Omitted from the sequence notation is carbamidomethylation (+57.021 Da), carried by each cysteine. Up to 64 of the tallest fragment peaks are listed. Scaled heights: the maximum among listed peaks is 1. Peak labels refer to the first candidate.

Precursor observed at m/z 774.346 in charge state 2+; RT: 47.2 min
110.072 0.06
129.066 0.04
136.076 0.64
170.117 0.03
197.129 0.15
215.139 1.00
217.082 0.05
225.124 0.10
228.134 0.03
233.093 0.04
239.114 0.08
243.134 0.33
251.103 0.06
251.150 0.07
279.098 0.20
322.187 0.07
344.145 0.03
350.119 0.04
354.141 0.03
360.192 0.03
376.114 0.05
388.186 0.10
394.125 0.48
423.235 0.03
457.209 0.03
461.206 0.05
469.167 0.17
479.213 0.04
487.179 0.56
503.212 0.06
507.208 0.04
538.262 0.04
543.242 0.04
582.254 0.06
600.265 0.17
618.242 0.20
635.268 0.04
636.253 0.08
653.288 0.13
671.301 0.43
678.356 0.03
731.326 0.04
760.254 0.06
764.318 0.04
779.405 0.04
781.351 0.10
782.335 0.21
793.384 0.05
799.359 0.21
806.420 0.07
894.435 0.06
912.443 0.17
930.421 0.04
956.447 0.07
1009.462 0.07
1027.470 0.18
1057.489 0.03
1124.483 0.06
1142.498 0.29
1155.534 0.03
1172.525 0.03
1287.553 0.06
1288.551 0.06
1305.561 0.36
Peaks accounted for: {"350.119": "y3 +TDD", "487.179": "y4 +H", "600.265": "y5 +L", "671.301": "y6 +A", "799.359": "y7 +Q", "912.443": "y8 +L", "1027.470": "y9 +D", "1142.498": "y10 +D", "1305.561": "y11 +Y", "653.288": "y11^2", "243.134": "b2 +EI", "636.253": "b5 +YDD", "469.167": "y4-H2O", "582.254": "y5-H2O", "781.351": "y7-H2O", "782.335": "y7-NH3", "894.435": "y8-H2O", "1009.462": "y9-H2O", "1124.483": "y10-H2O", "1287.553": "y11-H2O", "225.124": "b2-H2O", "388.186": "b3-H2O", "503.212": "b4-H2O", "618.242": "b5-H2O", "731.326": "b6-H2O", "930.421": "b8-H2O", "215.139": "a2", "217.082": "internal TD", "239.114": "internal HT", "251.103": "internal YD-CO", "251.150": "internal LH", "279.098": "internal YD", "322.187": "internal ALH", "344.145": "internal DDL", "354.141": "internal HTD", "394.125": "internal YDD", "423.235": "internal ALHT", "507.208": "internal IYDD", "110.072": "imm(H)", "136.076": "imm(Y)", "1288.551": "y11-H2O M+1"}
Best match: EIYDDLQALHTDD (near certain, 99%)
Modifications: none
Elemental formula: C66H98N16O27
Bond coverage: 9 of 12
Protein's organism: Homo sapiens
Measured neutral mass: 1546.677 Da
Stretches of unproven order: E1-I2, T11-D13

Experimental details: The analysed material came from Homo sapiens. Fragmentation | HCD.